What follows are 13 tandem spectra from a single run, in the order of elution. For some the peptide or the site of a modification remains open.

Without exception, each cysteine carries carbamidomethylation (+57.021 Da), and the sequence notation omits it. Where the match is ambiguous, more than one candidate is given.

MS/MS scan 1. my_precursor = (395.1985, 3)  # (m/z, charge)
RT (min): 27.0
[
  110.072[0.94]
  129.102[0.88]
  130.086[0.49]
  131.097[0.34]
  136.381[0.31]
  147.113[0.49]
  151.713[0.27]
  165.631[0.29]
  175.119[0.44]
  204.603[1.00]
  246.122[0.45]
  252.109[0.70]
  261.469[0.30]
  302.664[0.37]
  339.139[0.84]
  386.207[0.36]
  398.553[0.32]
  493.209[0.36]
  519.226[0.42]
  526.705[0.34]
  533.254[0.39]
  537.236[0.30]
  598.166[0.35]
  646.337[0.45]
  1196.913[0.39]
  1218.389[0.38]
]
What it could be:
- HNSPTLEEQK with an M+1 precursor 99%
Fragment assignments:
[
  110.072[0.94] <imm(H)>
  129.102[0.88] <y1-H2O>
  130.086[0.49] <y1-NH3>
  131.097[0.34] <?>
  136.381[0.31] <?>
  147.113[0.49] <y1>
  151.713[0.27] <?>
  165.631[0.29] <?>
  175.119[0.44] <?>
  204.603[1.00] <?>
  246.122[0.45] <?>
  252.109[0.70] <b2>
  261.469[0.30] <?>
  302.664[0.37] <?>
  339.139[0.84] <b3>
  386.207[0.36] <y3-H2O>
  398.553[0.32] <?>
  493.209[0.36] <?>
  519.226[0.42] <b5-H2O>
  526.705[0.34] <?>
  533.254[0.39] <y4>
  537.236[0.30] <b5>
  598.166[0.35] <?>
  646.337[0.45] <y5>
  1196.913[0.39] <?>
  1218.389[0.38] <?>
]

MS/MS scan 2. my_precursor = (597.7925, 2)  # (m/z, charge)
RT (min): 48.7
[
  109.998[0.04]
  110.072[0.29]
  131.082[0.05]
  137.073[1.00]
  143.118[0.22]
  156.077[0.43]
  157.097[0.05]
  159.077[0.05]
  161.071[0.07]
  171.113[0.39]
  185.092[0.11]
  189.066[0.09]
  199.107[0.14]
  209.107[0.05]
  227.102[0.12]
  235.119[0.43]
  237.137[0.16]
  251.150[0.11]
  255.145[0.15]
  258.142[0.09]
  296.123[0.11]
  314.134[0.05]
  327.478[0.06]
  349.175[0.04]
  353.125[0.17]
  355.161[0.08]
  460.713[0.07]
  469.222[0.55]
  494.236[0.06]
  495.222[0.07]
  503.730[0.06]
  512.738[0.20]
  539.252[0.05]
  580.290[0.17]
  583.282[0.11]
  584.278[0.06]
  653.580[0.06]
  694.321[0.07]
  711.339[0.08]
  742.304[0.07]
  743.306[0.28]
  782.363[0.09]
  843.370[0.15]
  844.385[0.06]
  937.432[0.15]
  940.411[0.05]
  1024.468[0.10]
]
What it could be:
- VASPEQAQEVH 99%
Fragment assignments:
[
  109.998[0.04] <?>
  110.072[0.29] <imm(H)>
  131.082[0.05] <int. AS-CO>
  137.073[1.00] <?>
  143.118[0.22] <a2>
  156.077[0.43] <y1>
  157.097[0.05] <int. SP-CO>
  159.077[0.05] <int. AS>
  161.071[0.07] <?>
  171.113[0.39] <b2>
  185.092[0.11] <int. SP>
  189.066[0.09] <?>
  199.107[0.14] <int. PE-CO>
  209.107[0.05] <?>
  227.102[0.12] <int. PE>
  235.119[0.43] <?>
  237.137[0.16] <?>
  251.150[0.11] <?>
  255.145[0.15] <y2>
  258.142[0.09] <b3>
  296.123[0.11] <int. SPE-H2O>
  314.134[0.05] <int. SPE>
  327.478[0.06] <?>
  349.175[0.04] <?>
  353.125[0.17] <?>
  355.161[0.08] <int. PEQ>
  460.713[0.07] <y8-NH3 2+>
  469.222[0.55] <y8 2+>
  494.236[0.06] <y4-H2O>
  495.222[0.07] <y4-NH3>
  503.730[0.06] <y9-H2O 2+>
  512.738[0.20] <y9 2+>
  539.252[0.05] <y10-H2O 2+>
  580.290[0.17] <?>
  583.282[0.11] <y5>
  584.278[0.06] <?>
  653.580[0.06] <?>
  694.321[0.07] <y6-NH3>
  711.339[0.08] <y6>
  742.304[0.07] <?>
  743.306[0.28] <?>
  782.363[0.09] <?>
  843.370[0.15] <?>
  844.385[0.06] <?>
  937.432[0.15] <y8>
  940.411[0.05] <?>
  1024.468[0.10] <y9>
]

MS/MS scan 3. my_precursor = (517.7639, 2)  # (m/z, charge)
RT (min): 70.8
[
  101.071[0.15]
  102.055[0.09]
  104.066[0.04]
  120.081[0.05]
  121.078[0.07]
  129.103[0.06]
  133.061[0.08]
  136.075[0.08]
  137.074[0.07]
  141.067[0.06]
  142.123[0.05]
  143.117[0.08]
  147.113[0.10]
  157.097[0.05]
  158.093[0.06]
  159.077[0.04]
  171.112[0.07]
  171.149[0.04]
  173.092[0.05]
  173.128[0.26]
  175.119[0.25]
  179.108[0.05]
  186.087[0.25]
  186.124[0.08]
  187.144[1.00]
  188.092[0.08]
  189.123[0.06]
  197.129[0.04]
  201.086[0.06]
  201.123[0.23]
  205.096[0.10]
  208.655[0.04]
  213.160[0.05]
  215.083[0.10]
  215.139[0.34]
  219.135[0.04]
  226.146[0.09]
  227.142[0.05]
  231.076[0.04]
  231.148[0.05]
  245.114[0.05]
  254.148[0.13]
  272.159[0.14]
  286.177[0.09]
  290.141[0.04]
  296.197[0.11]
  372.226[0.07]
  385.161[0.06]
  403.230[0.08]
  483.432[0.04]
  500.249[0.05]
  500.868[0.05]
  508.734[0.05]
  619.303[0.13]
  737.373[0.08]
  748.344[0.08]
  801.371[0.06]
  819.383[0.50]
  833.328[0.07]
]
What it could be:
- TLAETDLDR with an M+1 precursor 99%
Fragment assignments:
[
  101.071[0.15] <?>
  102.055[0.09] <imm(E)>
  104.066[0.04] <?>
  120.081[0.05] <?>
  121.078[0.07] <?>
  129.103[0.06] <?>
  133.061[0.08] <?>
  136.075[0.08] <?>
  137.074[0.07] <?>
  141.067[0.06] <?>
  142.123[0.05] <?>
  143.117[0.08] <?>
  147.113[0.10] <?>
  157.097[0.05] <?>
  158.093[0.06] <y1-NH3>
  159.077[0.04] <?>
  171.112[0.07] <?>
  171.149[0.04] <?>
  173.092[0.05] <int. AE-CO>
  173.128[0.26] <?>
  175.119[0.25] <y1>
  179.108[0.05] <?>
  186.087[0.25] <?>
  186.124[0.08] <?>
  187.144[1.00] <a2>
  188.092[0.08] <?>
  189.123[0.06] <?>
  197.129[0.04] <b2-H2O>
  201.086[0.06] <int. AE>
  201.123[0.23] <?>
  205.096[0.10] <?>
  208.655[0.04] <?>
  213.160[0.05] <?>
  215.083[0.10] <?>
  215.139[0.34] <b2>
  219.135[0.04] <?>
  226.146[0.09] <?>
  227.142[0.05] <?>
  231.076[0.04] <?>
  231.148[0.05] <?>
  245.114[0.05] <?>
  254.148[0.13] <?>
  272.159[0.14] <?>
  286.177[0.09] <b3>
  290.141[0.04] <?>
  296.197[0.11] <?>
  372.226[0.07] <?>
  385.161[0.06] <?>
  403.230[0.08] <y3>
  483.432[0.04] <?>
  500.249[0.05] <y4-H2O>
  500.868[0.05] <?>
  508.734[0.05] <?>
  619.303[0.13] <y5>
  737.373[0.08] <?>
  748.344[0.08] <y6>
  801.371[0.06] <y7-H2O>
  819.383[0.50] <y7>
  833.328[0.07] <?>
]

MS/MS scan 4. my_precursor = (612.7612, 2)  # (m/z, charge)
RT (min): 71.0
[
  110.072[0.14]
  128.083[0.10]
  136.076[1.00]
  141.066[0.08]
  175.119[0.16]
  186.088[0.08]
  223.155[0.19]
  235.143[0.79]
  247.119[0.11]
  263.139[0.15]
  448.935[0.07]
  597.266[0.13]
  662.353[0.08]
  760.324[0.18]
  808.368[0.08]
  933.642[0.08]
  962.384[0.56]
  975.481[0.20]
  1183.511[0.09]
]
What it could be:
- YVSDYGYSDR 85%
Fragment assignments:
[
  110.072[0.14] <?>
  128.083[0.10] <?>
  136.076[1.00] <imm(Y)>
  141.066[0.08] <?>
  175.119[0.16] <y1>
  186.088[0.08] <?>
  223.155[0.19] <?>
  235.143[0.79] <a2>
  247.119[0.11] <?>
  263.139[0.15] <b2>
  448.935[0.07] <?>
  597.266[0.13] <y5>
  662.353[0.08] <?>
  760.324[0.18] <y6>
  808.368[0.08] <?>
  933.642[0.08] <?>
  962.384[0.56] <y8>
  975.481[0.20] <?>
  1183.511[0.09] <?>
]

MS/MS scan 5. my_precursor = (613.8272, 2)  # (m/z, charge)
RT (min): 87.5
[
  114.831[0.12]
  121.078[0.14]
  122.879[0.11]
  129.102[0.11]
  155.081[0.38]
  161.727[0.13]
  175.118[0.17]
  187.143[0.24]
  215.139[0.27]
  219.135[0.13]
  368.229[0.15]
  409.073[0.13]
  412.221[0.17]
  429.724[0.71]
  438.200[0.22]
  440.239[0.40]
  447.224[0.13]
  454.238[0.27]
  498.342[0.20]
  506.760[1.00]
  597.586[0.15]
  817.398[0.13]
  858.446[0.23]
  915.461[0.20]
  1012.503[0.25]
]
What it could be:
- ITPGPGEKPMIS 90%
Fragment assignments:
[
  114.831[0.12] <?>
  121.078[0.14] <?>
  122.879[0.11] <?>
  129.102[0.11] <?>
  155.081[0.38] <int. PG>
  161.727[0.13] <?>
  175.118[0.17] <?>
  187.143[0.24] <a2>
  215.139[0.27] <b2>
  219.135[0.13] <y2>
  368.229[0.15] <?>
  409.073[0.13] <?>
  412.221[0.17] <int. PGEK>
  429.724[0.71] <y8 2+>
  438.200[0.22] <int. PGPGE>
  440.239[0.40] <?>
  447.224[0.13] <y4>
  454.238[0.27] <?>
  498.342[0.20] <?>
  506.760[1.00] <y10 2+>
  597.586[0.15] <?>
  817.398[0.13] <?>
  858.446[0.23] <y8>
  915.461[0.20] <y9>
  1012.503[0.25] <y10>
]

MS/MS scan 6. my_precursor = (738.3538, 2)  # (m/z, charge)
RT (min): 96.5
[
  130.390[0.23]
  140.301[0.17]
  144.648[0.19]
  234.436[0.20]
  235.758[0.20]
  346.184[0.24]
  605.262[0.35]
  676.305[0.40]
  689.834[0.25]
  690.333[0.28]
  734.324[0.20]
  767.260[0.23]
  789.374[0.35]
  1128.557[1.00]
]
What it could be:
- VTM(ox)PELLASGDGNR 85%
Fragment assignments:
[
  130.390[0.23] <?>
  140.301[0.17] <?>
  144.648[0.19] <?>
  234.436[0.20] <?>
  235.758[0.20] <?>
  346.184[0.24] <y3>
  605.262[0.35] <y6>
  676.305[0.40] <y7>
  689.834[0.25] <?>
  690.333[0.28] <?>
  734.324[0.20] <?>
  767.260[0.23] <?>
  789.374[0.35] <y8>
  1128.557[1.00] <y11>
]

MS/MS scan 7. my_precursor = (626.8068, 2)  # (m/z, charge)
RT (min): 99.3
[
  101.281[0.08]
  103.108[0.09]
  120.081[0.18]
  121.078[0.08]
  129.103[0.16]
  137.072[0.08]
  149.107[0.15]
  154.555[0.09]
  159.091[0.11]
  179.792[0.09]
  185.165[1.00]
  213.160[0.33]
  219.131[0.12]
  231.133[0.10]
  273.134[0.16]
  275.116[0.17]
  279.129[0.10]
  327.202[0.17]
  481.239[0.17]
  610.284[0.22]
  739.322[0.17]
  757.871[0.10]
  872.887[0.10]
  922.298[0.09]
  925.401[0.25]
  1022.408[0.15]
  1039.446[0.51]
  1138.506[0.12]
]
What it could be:
- LVNWEEGNYK with an M+1 precursor 99%
Fragment assignments:
[
  101.281[0.08] <?>
  103.108[0.09] <?>
  120.081[0.18] <?>
  121.078[0.08] <?>
  129.103[0.16] <y1-H2O>
  137.072[0.08] <?>
  149.107[0.15] <?>
  154.555[0.09] <?>
  159.091[0.11] <imm(W)>
  179.792[0.09] <?>
  185.165[1.00] <a2>
  213.160[0.33] <b2>
  219.131[0.12] <?>
  231.133[0.10] <?>
  273.134[0.16] <?>
  275.116[0.17] <?>
  279.129[0.10] <?>
  327.202[0.17] <b3>
  481.239[0.17] <y4>
  610.284[0.22] <y5>
  739.322[0.17] <y6>
  757.871[0.10] <?>
  872.887[0.10] <?>
  922.298[0.09] <?>
  925.401[0.25] <y7>
  1022.408[0.15] <y8-NH3>
  1039.446[0.51] <y8>
  1138.506[0.12] <y9>
]

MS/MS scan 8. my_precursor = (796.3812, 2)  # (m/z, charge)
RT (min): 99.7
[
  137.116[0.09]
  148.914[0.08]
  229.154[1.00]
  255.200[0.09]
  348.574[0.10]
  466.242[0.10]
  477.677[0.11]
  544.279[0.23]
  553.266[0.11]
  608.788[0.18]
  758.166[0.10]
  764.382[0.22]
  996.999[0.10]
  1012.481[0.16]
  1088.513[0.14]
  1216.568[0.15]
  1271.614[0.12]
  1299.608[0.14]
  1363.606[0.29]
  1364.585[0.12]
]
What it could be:
- SGSGVRPGFEGGQM(ox)PL 90%
Fragment assignments:
[
  137.116[0.09] <?>
  148.914[0.08] <?>
  229.154[1.00] <y2>
  255.200[0.09] <?>
  348.574[0.10] <?>
  466.242[0.10] <?>
  477.677[0.11] <?>
  544.279[0.23] <b6>
  553.266[0.11] <?>
  608.788[0.18] <b13 2+>
  758.166[0.10] <?>
  764.382[0.22] <p-CH4SO 2+>
  996.999[0.10] <?>
  1012.481[0.16] <?>
  1088.513[0.14] <b12>
  1216.568[0.15] <b13>
  1271.614[0.12] <?>
  1299.608[0.14] <b14-CH4SO>
  1363.606[0.29] <b14>
  1364.585[0.12] <?>
]

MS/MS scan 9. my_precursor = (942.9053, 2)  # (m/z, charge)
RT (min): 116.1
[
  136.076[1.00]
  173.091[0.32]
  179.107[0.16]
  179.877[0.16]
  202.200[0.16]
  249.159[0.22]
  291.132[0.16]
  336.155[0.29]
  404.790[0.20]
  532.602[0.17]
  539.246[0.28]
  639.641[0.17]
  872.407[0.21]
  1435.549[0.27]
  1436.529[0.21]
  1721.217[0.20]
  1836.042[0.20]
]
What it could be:
- TAYICQDCGYIYNDK with an M+1 precursor 90%
Fragment assignments:
[
  136.076[1.00] <imm(Y)>
  173.091[0.32] <b2>
  179.107[0.16] <?>
  179.877[0.16] <?>
  202.200[0.16] <?>
  249.159[0.22] <?>
  291.132[0.16] <?>
  336.155[0.29] <b3>
  404.790[0.20] <?>
  532.602[0.17] <?>
  539.246[0.28] <y4>
  639.641[0.17] <?>
  872.407[0.21] <y7>
  1435.549[0.27] <y11>
  1436.529[0.21] <?>
  1721.217[0.20] <?>
  1836.042[0.20] <?>
]

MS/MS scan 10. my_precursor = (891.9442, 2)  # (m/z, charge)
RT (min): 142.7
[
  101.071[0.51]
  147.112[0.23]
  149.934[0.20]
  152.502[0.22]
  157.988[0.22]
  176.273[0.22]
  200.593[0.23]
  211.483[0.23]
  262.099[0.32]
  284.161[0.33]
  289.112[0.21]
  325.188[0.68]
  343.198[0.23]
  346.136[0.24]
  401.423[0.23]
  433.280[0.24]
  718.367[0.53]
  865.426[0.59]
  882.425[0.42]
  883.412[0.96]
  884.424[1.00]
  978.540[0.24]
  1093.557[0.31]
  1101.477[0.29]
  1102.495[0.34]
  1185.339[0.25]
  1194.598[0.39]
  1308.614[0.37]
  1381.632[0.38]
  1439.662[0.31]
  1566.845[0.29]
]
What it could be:
- LTQMNTDLFGGGDSVVK with an M+1 precursor 90%
Fragment assignments:
[
  101.071[0.51] <imm(Q)>
  147.112[0.23] <y1>
  149.934[0.20] <?>
  152.502[0.22] <?>
  157.988[0.22] <?>
  176.273[0.22] <?>
  200.593[0.23] <?>
  211.483[0.23] <?>
  262.099[0.32] <?>
  284.161[0.33] <?>
  289.112[0.21] <?>
  325.188[0.68] <b3-H2O>
  343.198[0.23] <b3>
  346.136[0.24] <?>
  401.423[0.23] <?>
  433.280[0.24] <?>
  718.367[0.53] <y8>
  865.426[0.59] <y9>
  882.425[0.42] <p-H2O 2+>
  883.412[0.96] <?>
  884.424[1.00] <?>
  978.540[0.24] <y10>
  1093.557[0.31] <y11>
  1101.477[0.29] <?>
  1102.495[0.34] <?>
  1185.339[0.25] <?>
  1194.598[0.39] <y12>
  1308.614[0.37] <?>
  1381.632[0.38] <?>
  1439.662[0.31] <y14>
  1566.845[0.29] <?>
]

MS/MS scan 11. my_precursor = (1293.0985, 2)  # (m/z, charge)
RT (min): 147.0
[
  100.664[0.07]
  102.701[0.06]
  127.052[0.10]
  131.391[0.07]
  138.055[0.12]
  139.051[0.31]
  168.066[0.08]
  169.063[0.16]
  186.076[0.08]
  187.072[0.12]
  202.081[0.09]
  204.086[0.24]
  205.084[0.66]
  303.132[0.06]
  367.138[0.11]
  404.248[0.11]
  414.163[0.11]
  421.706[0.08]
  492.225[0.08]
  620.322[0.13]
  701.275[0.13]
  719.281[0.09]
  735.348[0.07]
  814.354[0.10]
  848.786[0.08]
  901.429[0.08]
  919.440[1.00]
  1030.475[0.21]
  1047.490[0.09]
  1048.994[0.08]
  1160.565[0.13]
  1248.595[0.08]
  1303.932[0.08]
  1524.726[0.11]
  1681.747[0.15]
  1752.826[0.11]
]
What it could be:
- SNTETGEIAGTFESIQPSDTDLGSK with an M+1 precursor 90%
Fragment assignments:
[
  100.664[0.07] <?>
  102.701[0.06] <?>
  127.052[0.10] <?>
  131.391[0.07] <?>
  138.055[0.12] <?>
  139.051[0.31] <?>
  168.066[0.08] <?>
  169.063[0.16] <?>
  186.076[0.08] <?>
  187.072[0.12] <int. GE>
  202.081[0.09] <b2>
  204.086[0.24] <?>
  205.084[0.66] <?>
  303.132[0.06] <b3>
  367.138[0.11] <?>
  404.248[0.11] <y4>
  414.163[0.11] <b4-H2O>
  421.706[0.08] <?>
  492.225[0.08] <?>
  620.322[0.13] <y6>
  701.275[0.13] <b7-H2O>
  719.281[0.09] <b7>
  735.348[0.07] <y7>
  814.354[0.10] <b8-H2O>
  848.786[0.08] <?>
  901.429[0.08] <y9-H2O>
  919.440[1.00] <y9>
  1030.475[0.21] <y10-NH3>
  1047.490[0.09] <y10>
  1048.994[0.08] <?>
  1160.565[0.13] <y11>
  1248.595[0.08] <?>
  1303.932[0.08] <?>
  1524.726[0.11] <?>
  1681.747[0.15] <?>
  1752.826[0.11] <y17>
]

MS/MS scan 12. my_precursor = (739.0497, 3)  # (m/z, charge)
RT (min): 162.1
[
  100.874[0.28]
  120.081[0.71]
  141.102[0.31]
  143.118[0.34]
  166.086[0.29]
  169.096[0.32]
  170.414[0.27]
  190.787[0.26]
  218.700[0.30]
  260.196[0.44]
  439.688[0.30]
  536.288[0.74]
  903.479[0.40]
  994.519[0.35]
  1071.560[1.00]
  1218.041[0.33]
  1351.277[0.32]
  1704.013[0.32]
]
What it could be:
- GSPEVQVFEAVPAEGISAADLK with an M+1 precursor 60%
Fragment assignments:
[
  100.874[0.28] <?>
  120.081[0.71] <imm(F)>
  141.102[0.31] <int. PA-CO>
  143.118[0.34] <?>
  166.086[0.29] <?>
  169.096[0.32] <int. PA>
  170.414[0.27] <?>
  190.787[0.26] <?>
  218.700[0.30] <?>
  260.196[0.44] <y2>
  439.688[0.30] <?>
  536.288[0.74] <y11 2+>
  903.479[0.40] <y9>
  994.519[0.35] <?>
  1071.560[1.00] <y11>
  1218.041[0.33] <?>
  1351.277[0.32] <?>
  1704.013[0.32] <?>
]

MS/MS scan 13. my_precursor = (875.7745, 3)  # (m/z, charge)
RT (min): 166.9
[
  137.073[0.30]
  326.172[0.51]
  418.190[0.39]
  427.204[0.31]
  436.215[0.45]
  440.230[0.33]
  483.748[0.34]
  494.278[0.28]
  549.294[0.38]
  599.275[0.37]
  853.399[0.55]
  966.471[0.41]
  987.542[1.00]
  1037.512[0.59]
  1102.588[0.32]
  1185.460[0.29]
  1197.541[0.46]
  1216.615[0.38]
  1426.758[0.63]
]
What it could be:
- GHSNWVTAIACPLDNPDLILSSSR with an M+2 precursor 90%
Fragment assignments:
[
  137.073[0.30] <?>
  326.172[0.51] <int. PLD>
  418.190[0.39] <b8-H2O 2+>
  427.204[0.31] <b8 2+>
  436.215[0.45] <y4>
  440.230[0.33] <?>
  483.748[0.34] <b9 2+>
  494.278[0.28] <y9 2+>
  549.294[0.38] <y5>
  599.275[0.37] <b11 2+>
  853.399[0.55] <b8>
  966.471[0.41] <b9>
  987.542[1.00] <y9>
  1037.512[0.59] <b10>
  1102.588[0.32] <?>
  1185.460[0.29] <?>
  1197.541[0.46] <b11>
  1216.615[0.38] <y11>
  1426.758[0.63] <y13>
]

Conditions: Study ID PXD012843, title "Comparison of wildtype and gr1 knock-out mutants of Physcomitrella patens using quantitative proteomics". The sample was obtained from Physcomitrium patens. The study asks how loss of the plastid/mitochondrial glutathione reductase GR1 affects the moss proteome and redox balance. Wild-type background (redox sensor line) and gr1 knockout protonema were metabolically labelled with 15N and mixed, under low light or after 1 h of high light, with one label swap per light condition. 15N metabolic labelling of protonema, mill homogenisation, SDS extraction, FASP tryptic digestion; nanoLC C18 50 cm gradient on Q Exactive Plus, positive mode, top-12 HCD data-dependent acquisition. The sample: material: protonema; treatment: high light; time: 1 h; mixed genotypes: wild type background (plastid roGFP2 sensor line) and gr1 knockout. The digest was prepared with trypsin. Ions fragmented via HCD.